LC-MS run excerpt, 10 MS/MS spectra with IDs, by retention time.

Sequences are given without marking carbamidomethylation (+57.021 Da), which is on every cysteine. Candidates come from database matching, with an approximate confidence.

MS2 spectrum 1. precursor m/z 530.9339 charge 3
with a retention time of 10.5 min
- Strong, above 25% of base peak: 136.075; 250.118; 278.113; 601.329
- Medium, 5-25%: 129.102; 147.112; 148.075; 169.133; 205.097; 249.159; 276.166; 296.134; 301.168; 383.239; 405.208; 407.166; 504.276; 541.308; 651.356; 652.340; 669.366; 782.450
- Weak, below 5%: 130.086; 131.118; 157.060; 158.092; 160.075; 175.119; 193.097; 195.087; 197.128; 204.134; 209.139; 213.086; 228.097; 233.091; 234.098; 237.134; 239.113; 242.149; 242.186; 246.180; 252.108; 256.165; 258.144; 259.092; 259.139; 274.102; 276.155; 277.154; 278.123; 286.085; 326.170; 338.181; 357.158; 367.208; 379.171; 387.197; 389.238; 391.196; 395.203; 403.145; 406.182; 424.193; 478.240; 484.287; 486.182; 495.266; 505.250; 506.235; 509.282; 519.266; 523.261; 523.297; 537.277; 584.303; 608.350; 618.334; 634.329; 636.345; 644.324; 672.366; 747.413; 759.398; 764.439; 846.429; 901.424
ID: LKSGEETSSAPVETR
Match confidence: 0.99
Precursor error: -6.2 ppm
Explained intensity: 19%
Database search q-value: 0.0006
From protein: Exonuclease SbcC (KsCSTR_07100, Q1PZM2)
Location: 204-218
Organism: Kuenenia stuttgartiensis
Residues the ladder does not order: L1-K2, S3-E5
Annotation: y1 at 175.119, y2 at 276.166, y3 at 405.208, y4 at 504.276, y5 at 601.329, y5^2 at 301.168, y6 at 672.366, y7 at 759.398, y8 at 846.429, b2 at 242.186, b5^2 at 258.144, b6 at 644.324, y1-NH3 at 158.092, y2-NH3 at 259.139, y3-H2O at 387.197, y5-NH3 at 584.303, b9-H2O at 901.424

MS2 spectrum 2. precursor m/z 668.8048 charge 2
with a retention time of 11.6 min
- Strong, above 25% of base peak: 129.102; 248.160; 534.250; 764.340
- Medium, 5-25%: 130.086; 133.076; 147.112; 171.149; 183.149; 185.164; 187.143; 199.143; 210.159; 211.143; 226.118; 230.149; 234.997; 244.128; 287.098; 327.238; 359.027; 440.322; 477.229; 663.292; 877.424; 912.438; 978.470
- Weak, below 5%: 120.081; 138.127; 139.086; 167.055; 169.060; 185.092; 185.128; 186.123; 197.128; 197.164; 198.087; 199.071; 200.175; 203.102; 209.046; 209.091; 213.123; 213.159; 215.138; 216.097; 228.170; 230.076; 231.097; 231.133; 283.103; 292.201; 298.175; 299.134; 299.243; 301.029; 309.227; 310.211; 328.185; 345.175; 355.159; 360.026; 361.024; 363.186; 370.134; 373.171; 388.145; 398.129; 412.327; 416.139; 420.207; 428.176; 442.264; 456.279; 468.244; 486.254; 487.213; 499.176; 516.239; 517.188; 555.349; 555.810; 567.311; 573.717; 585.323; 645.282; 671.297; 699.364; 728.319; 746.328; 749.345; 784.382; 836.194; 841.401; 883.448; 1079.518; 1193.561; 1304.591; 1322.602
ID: VTGDSDCVAEGVK
Match confidence: 0.90
Precursor error: -1.9 ppm
Explained intensity: 28%
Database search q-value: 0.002
From protein: Exported protein (KsCSTR_07840, Q1PZG0)
Location: 215-227
Organism: Kuenenia stuttgartiensis
Residues the ladder does not order: V1-D4, D6-V12
Annotation: y1 at 147.112, y8 at 877.424, b4 at 373.171, y1-H2O at 129.102, y1-NH3 at 130.086, y2-H2O at 228.170, y5-NH3 at 486.254, y6-NH3 at 585.323, b4-H2O at 355.159, a3 at 230.149, a4 at 345.175

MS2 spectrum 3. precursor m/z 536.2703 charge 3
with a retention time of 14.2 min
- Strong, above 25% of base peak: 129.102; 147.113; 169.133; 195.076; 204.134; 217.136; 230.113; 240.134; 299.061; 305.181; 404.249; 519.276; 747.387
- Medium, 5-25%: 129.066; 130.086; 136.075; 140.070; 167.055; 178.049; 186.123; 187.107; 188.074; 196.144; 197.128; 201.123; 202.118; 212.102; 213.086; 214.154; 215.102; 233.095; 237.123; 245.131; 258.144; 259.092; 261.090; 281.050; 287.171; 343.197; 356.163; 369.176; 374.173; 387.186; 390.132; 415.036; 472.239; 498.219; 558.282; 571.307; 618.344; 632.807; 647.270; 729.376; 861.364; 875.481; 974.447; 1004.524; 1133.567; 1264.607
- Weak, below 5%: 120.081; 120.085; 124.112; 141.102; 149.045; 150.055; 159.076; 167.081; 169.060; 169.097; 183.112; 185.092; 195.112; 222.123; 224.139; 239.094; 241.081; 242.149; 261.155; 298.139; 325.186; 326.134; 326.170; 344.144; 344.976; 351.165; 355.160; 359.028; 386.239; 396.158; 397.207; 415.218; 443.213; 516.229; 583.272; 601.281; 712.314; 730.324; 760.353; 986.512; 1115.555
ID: TQIMEEKEVDVTGK
Match confidence: 0.99
Precursor error: -1.8 ppm
Explained intensity: 72%
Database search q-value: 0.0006
From protein: Large ribosomal subunit protein bL12 (rplL, Q1Q129)
Location: 2-15
Organism: Kuenenia stuttgartiensis
Residues the ladder does not order: T1-Q2
Annotation: y1 at 147.113, y2 at 204.134, y3 at 305.181, y4 at 404.249, y5 at 519.276, y6 at 618.344, y7 at 747.387, y8 at 875.481, y9 at 1004.524, y10 at 1133.567, y11 at 1264.607, y11^2 at 632.807, b2 at 230.113, b3 at 343.197, y1-H2O at 129.102, y1-NH3 at 130.086, y2-H2O at 186.123, y2-NH3 at 187.107, y3-H2O at 287.171, y4-H2O at 386.239, y7-H2O at 729.376, y9-H2O at 986.512, y10-H2O at 1115.555, y10-H2O^2 at 558.282, b2-H2O at 212.102, b2-NH3 at 213.086, b3-H2O at 325.186, b3-NH3 at 326.170, a2 at 202.118, int(TG) at 159.076, int(VT-H2O) at 183.112, int(VT) at 201.123, int(QI-CO) at 214.154, int(VD) at 215.102, int(IM-CO) at 217.136, int(ME-CO) at 233.095, int(EK-H2O) at 240.134, int(EE-H2O) at 241.081, int(QI) at 242.149, int(IM) at 245.131, int(EK) at 258.144, int(EE) at 259.092, int(ME) at 261.090, int(EVD-H2O) at 326.134, int(EVD) at 344.144, int(IME-H2O) at 356.163, int(EEK-H2O) at 369.176, int(IME) at 374.173, int(EEK) at 387.186, int(MEE) at 390.132, int(VDVT) at 415.218, int(EVDV) at 443.213, int(KEVD) at 472.239, int(EEKE) at 516.229

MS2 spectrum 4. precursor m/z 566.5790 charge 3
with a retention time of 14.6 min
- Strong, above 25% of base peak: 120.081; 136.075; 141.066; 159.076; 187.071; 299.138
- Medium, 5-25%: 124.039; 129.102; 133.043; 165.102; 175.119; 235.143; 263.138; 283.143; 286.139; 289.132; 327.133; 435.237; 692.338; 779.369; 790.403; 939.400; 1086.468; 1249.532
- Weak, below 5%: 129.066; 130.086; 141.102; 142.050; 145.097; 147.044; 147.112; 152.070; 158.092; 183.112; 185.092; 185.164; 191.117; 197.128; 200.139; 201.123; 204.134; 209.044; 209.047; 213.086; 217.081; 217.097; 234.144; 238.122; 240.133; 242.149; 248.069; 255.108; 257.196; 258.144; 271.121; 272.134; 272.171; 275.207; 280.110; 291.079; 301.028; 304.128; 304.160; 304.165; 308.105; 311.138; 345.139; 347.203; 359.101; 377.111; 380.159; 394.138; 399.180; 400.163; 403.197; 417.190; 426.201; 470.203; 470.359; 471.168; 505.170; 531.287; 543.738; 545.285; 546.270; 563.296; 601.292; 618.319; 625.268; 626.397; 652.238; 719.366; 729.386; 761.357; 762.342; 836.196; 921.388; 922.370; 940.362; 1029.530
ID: GEVYYFCSEQCKK
Match confidence: 0.99
Precursor error: -4.3 ppm
Explained intensity: 78%
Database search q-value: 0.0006
From protein: Copper-transporting P-type ATPase (actP, Q1Q2X0)
Location: 78-90
Organism: Kuenenia stuttgartiensis
Residues the ladder does not order: G1-E2
Annotation: y1 at 147.112, y2 at 275.207, y3 at 435.237, y4 at 563.296, y5 at 692.338, y6 at 779.369, y7 at 939.400, y7^2 at 470.203, y8 at 1086.468, y8^2 at 543.738, y9 at 1249.532, y9^2 at 625.268, b2 at 187.071, b3 at 286.139, y1-H2O at 129.102, y1-NH3 at 130.086, y2-H2O at 257.196, y4-H2O at 545.285, y4-NH3 at 546.270, y6-H2O at 761.357, y6-NH3 at 762.342, y7-H2O at 921.388, y7-NH3 at 922.370, a2 at 159.076, a3 at 258.144, int(SE) at 217.081, int(VY-CO) at 235.143, int(CS) at 248.069, int(VY) at 263.138, int(FC-CO) at 280.110, int(YF-CO) at 283.143, int(CK) at 289.132, int(YY-CO) at 299.138, int(FC) at 308.105, int(YF) at 311.138, int(YY) at 327.133, int(SEQ) at 345.139, int(CSE-H2O) at 359.101, int(CSE) at 377.111, int(QCK) at 417.190, int(VYY) at 426.201, int(YFC) at 471.168, int(CSEQ) at 505.170, immonium F at 120.081, immonium C(cam) at 133.043, immonium Y at 136.075

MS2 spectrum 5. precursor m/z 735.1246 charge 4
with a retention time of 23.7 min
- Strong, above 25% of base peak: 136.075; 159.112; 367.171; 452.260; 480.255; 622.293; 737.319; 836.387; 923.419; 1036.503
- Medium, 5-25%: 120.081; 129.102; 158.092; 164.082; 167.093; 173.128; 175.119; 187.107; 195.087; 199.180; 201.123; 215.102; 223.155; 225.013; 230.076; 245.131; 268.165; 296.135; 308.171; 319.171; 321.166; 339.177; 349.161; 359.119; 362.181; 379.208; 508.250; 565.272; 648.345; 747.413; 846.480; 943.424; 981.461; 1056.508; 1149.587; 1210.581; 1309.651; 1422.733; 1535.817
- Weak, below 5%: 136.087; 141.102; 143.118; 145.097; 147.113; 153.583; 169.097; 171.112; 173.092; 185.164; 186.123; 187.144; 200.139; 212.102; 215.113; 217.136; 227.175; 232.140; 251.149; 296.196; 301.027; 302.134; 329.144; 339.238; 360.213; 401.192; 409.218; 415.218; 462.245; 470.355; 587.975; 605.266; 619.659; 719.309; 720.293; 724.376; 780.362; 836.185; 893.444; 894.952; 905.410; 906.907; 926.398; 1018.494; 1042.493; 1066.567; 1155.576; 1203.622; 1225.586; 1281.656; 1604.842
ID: ATGHIPAVVYGHKEDNVLLSVDGGEFGR
Match confidence: 0.99
Precursor error: -3.0 ppm
Explained intensity: 84%
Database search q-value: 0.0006
From protein: Large ribosomal subunit protein bL25 (RplY, Q1Q7H1)
Location: 24-51
Organism: Kuenenia stuttgartiensis
Residues the ladder does not order: A1-T2, G3-H4, P6-A7, Y10-G11, K13-V17
Annotation: y1 at 175.119, y2 at 232.140, y3 at 379.208, y4 at 508.250, y5 at 565.272, y6 at 622.293, y7 at 737.319, y8 at 836.387, y9 at 923.419, y10 at 1036.503, y11 at 1149.587, b2 at 173.092, b4 at 367.171, b5 at 480.255, b7 at 648.345, b8 at 747.413, b9 at 846.480, b11 at 1066.567, b12 at 1203.622, b17^2 at 894.952, y1-NH3 at 158.092, y2-NH3 at 215.113, y3-NH3 at 362.181, y6-NH3 at 605.266, y7-H2O at 719.309, y7-NH3 at 720.293, y9-H2O at 905.410, y10-H2O at 1018.494, b3-H2O at 212.102, b4-H2O at 349.161, b5-H2O at 462.245, a2 at 145.097, a4 at 339.177, a5 at 452.260, int(PA-CO) at 141.102, int(AV-CO) at 143.118, int(SV-CO) at 159.112, int(GH-CO) at 167.093, int(PA) at 169.097, int(AV) at 171.112, int(LS-CO) at 173.128, int(SV) at 187.107, int(GH) at 195.087, int(LL-CO) at 199.180, int(LS) at 201.123, int(VD) at 215.102, int(HI-CO) at 223.155, int(LL) at 227.175, int(DN) at 230.076, int(HI) at 251.149, int(PAV) at 268.165, int(TGH) at 296.135, int(SVD) at 302.134, int(GHI) at 308.171, int(DNV) at 329.144, int(EDN) at 359.119, int(TGHI) at 409.218, int(LSVD) at 415.218, immonium F at 120.081, immonium Y at 136.075

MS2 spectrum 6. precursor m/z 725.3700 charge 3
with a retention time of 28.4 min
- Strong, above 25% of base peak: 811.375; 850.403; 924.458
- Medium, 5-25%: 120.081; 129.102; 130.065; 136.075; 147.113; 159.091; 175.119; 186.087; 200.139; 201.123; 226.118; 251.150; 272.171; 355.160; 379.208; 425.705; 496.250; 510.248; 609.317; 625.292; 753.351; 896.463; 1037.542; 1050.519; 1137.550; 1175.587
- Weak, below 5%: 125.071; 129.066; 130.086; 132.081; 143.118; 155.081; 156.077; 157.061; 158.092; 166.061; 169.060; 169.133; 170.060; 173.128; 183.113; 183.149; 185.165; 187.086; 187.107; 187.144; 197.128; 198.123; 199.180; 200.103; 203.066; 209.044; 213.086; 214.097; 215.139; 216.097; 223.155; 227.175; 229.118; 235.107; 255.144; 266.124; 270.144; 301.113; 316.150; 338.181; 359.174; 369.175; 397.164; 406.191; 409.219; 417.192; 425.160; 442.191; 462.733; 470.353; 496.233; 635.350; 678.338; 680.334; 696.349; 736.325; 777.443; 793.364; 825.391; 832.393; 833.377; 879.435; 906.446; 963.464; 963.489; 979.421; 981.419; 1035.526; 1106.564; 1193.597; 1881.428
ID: LHQMVSDLISSLPQESAYR
Match confidence: 0.99
Precursor error: +2.0 ppm
Explained intensity: 70%
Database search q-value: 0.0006
From protein: ATP synthase gamma chain (atpG, A0A6G7GQ44)
Location: 49-67
Organism: Kuenenia stuttgartiensis
Residues the ladder does not order: L1-H2
Annotation: y1 at 175.119, y2 at 338.181, y3 at 409.219, y4 at 496.250, y5 at 625.292, y6 at 753.351, y7 at 850.403, y7^2 at 425.705, y8 at 963.489, y9 at 1050.519, y10 at 1137.550, b2 at 251.150, b3 at 379.208, b4 at 510.248, b5 at 609.317, b6 at 696.349, b7 at 811.375, b7^2 at 406.191, b8 at 924.458, b8^2 at 462.733, b9 at 1037.542, y1-NH3 at 158.092, y6-NH3 at 736.325, y7-H2O at 832.393, y7-NH3 at 833.377, y7-NH3^2 at 417.192, b6-H2O at 678.338, b7-H2O at 793.364, b8-H2O at 906.446, b10-H2O at 1106.564, b11-H2O at 1193.597, a2 at 223.155, a8 at 896.463, int(IS-CO) at 173.128, int(IS-H2O) at 183.113, int(VS) at 187.107, int(PQ-CO) at 198.123, int(LI-CO) at 199.180, int(IS) at 201.123, int(SD) at 203.066, int(PQ) at 226.118, int(LI) at 227.175, int(DL) at 229.118, int(AY) at 235.107, int(HQ) at 266.124, int(SDL) at 316.150, int(PQE) at 355.160, int(QMV) at 359.174, int(HQM) at 397.164, int(PQES) at 442.191, int(HQMV) at 496.233, immonium Y at 136.075

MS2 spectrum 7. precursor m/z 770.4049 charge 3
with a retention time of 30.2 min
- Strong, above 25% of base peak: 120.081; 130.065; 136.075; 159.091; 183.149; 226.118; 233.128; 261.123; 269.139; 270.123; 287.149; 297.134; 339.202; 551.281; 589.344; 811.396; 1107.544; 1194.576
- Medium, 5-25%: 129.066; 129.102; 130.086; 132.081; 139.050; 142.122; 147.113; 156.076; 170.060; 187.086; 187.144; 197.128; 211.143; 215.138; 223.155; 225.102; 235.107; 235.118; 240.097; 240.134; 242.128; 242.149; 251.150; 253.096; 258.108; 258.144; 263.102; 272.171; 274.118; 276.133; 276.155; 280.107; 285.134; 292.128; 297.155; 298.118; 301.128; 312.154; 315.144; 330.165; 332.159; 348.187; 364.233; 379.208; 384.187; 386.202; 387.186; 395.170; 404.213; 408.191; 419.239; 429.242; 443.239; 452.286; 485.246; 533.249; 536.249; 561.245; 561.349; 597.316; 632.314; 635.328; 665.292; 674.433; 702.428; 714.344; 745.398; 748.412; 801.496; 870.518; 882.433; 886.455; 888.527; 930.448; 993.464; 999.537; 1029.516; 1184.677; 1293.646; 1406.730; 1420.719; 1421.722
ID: QWPIQLHLVSPQAPYFQEK
Match confidence: 0.99
Precursor error: -3.3 ppm
Explained intensity: 51%
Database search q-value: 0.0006
From protein: 4Fe-4S ferredoxin (KsCSTR_40350, Q1Q7P0)
Location: 32-50
Organism: Kuenenia stuttgartiensis
Residues the ladder does not order: Q1-W2, P3-H7, P11-Q12
Annotation: y1 at 147.113, y2 at 276.155, y3 at 404.213, y4 at 551.281, y5 at 714.344, y6 at 811.396, y7 at 882.433, y9 at 1107.544, y10 at 1194.576, y11 at 1293.646, y12 at 1406.730, b2 at 315.144, y1-H2O at 129.102, y1-NH3 at 130.086, y2-H2O at 258.144, y3-H2O at 386.202, y3-NH3 at 387.186, y8-NH3 at 993.464, b2-H2O at 297.134, b2-NH3 at 298.118, b3-NH3 at 395.170, b5-H2O at 635.328, b6-H2O at 748.412, b7-NH3 at 886.455, b7-H2O^2 at 443.239, b8-NH3 at 999.537, a2 at 287.149, int(PQA) at 297.155, int(APY) at 332.159, int(PIQ) at 339.202, int(LHL) at 364.233, int(QLH) at 379.208, int(SPQA) at 384.187, int(PYF) at 408.191, int(PIQL) at 452.286, int(PYFQ) at 536.249, int(PIQLH) at 589.344, int(PYFQE) at 665.292, int(PIQLHL) at 702.428, immonium F at 120.081, immonium Y at 136.075, immonium W at 159.091

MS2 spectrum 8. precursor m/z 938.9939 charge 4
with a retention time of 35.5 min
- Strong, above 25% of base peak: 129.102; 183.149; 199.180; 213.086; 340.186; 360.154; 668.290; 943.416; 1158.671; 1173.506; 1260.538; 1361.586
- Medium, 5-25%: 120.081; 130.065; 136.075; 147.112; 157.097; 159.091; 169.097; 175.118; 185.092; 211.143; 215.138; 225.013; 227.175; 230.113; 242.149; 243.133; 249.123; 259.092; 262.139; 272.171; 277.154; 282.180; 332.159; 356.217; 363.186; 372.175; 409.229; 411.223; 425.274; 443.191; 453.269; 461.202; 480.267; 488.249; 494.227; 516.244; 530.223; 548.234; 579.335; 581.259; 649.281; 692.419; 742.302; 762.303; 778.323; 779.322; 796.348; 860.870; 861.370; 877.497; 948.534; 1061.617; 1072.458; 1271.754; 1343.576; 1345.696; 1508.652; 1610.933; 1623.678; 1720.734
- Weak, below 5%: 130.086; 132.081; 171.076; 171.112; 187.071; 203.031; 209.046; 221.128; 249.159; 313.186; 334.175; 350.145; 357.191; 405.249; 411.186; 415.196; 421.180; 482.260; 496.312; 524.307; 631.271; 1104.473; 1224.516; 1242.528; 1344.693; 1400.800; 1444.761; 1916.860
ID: LLEEGELPDHPADEVWGLAAPLEIPLAGQIVAHPR
Match confidence: 0.90
Precursor error: -2.9 ppm
Explained intensity: 32%
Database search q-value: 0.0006
Residues the ladder does not order: E4-A20, P21-L22, G28-Q29
Annotation: y1 at 175.118, y2 at 272.171, y3 at 409.229, y4 at 480.267, y5 at 579.335, y6 at 692.419, y8 at 877.497, y9 at 948.534, y10 at 1061.617, y11 at 1158.671, y12 at 1271.754, y13 at 1400.800, y15 at 1610.933, b2 at 227.175, b3 at 356.217, a2 at 199.180, int(GLA) at 242.149, int(APL) at 282.180, int(GLAA) at 313.186, int(ELP) at 340.186, int(PDH) at 350.145, int(WGL) at 357.191, int(LEE) at 372.175, int(APLE) at 411.223, int(EVW) at 415.196, int(DHPA) at 421.180, int(PLEI) at 453.269, int(DEVW) at 530.223, immonium W at 159.091

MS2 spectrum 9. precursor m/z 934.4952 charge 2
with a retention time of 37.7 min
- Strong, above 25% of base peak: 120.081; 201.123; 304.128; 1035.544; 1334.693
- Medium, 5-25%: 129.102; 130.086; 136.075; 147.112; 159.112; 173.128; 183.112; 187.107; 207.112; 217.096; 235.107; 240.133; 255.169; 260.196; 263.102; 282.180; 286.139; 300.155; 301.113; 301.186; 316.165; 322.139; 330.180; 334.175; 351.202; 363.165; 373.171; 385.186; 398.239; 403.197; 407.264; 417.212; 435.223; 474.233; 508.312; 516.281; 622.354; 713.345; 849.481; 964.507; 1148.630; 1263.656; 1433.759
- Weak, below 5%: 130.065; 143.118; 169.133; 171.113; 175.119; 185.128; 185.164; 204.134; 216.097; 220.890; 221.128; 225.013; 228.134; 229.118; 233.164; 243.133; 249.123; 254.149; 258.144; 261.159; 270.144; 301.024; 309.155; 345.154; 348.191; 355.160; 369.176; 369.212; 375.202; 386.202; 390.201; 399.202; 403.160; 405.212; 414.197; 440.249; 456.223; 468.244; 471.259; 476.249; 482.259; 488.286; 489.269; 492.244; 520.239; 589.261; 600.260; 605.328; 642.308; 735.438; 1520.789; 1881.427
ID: LSFSVADLADNINTFIK
Match confidence: 0.99
Precursor error: +1.7 ppm
Explained intensity: 76%
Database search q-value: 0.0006
From protein: Large ribosomal subunit protein uL1 (rplA, Q1Q131)
Location: 178-194
Organism: Kuenenia stuttgartiensis
Residues the ladder does not order: L1-S2
Annotation: y1 at 147.112, y2 at 260.196, y3 at 407.264, y4 at 508.312, y5 at 622.354, y6 at 735.438, y7 at 849.481, y8 at 964.507, y9 at 1035.544, y10 at 1148.630, y11 at 1263.656, y12 at 1334.693, y13 at 1433.759, y14 at 1520.789, b2 at 201.123, b3 at 348.191, b4 at 435.223, b6 at 605.328, y1-H2O at 129.102, y1-NH3 at 130.086, b2-H2O at 183.112, b3-H2O at 330.180, b4-H2O at 417.212, b5-H2O at 516.281, a2 at 173.128, int(VA-CO) at 143.118, int(SV-CO) at 159.112, int(VA) at 171.113, int(LA) at 185.128, int(SV) at 187.107, int(SF-CO) at 207.112, int(NT) at 216.097, int(SF-H2O) at 217.096, int(TF-CO) at 221.128, int(NI) at 228.134, int(DL) at 229.118, int(FI-CO) at 233.164, int(SF) at 235.107, int(SVA-H2O) at 240.133, int(TF) at 249.123, int(SVA) at 258.144, int(FI) at 261.159, int(VAD) at 286.139, int(ADL) at 300.155, int(ADN) at 301.113, int(SFS-H2O) at 304.128, int(FSV-H2O) at 316.165, int(SFS) at 322.139, int(FSV) at 334.175, int(NTF-H2O) at 345.154, int(NTF) at 363.165, int(SVAD) at 373.171, int(FSVA) at 405.212, int(LADN) at 414.197, int(INTF) at 476.249, immonium F at 120.081

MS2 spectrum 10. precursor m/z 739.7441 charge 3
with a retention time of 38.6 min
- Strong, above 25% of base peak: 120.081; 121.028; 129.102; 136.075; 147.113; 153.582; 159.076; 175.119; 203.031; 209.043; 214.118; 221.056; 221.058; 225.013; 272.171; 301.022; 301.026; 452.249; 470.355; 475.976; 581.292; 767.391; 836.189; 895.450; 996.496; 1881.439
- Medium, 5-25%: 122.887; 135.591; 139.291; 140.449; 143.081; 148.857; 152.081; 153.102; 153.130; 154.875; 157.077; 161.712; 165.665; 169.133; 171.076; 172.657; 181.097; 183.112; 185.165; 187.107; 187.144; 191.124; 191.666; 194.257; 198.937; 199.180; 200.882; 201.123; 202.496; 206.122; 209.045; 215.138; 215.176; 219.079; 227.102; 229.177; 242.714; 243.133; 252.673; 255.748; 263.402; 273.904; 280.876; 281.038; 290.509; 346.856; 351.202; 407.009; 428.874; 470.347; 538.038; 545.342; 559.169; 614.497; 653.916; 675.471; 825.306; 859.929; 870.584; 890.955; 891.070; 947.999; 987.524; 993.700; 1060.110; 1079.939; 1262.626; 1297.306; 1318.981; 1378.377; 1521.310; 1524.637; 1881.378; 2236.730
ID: VNGPISQVVTLITGASVETGFK
Match confidence: 0.90
Precursor error: +2.4 ppm
Explained intensity: 16%
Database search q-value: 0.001
Residues the ladder does not order: V1-N2, G3-I12, G14-A15, S16-V17, G20-F21
Annotation: y1 at 147.113, y3 at 351.202, y4 at 452.249, y5 at 581.292, y7 at 767.391, y9 at 895.450, y10 at 996.496, b2 at 214.118, y1-H2O at 129.102, immonium F at 120.081

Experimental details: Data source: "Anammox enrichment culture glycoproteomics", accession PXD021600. The study covers Candidatus Kuenenia stuttgartensis and Candidatus Brocadia sapporoensis. Recorded for this sample: material: enrichment culture biomass. The peptides come from proteins digested with trypsin. MS instrument: Q Exactive | fragmentation: HCD.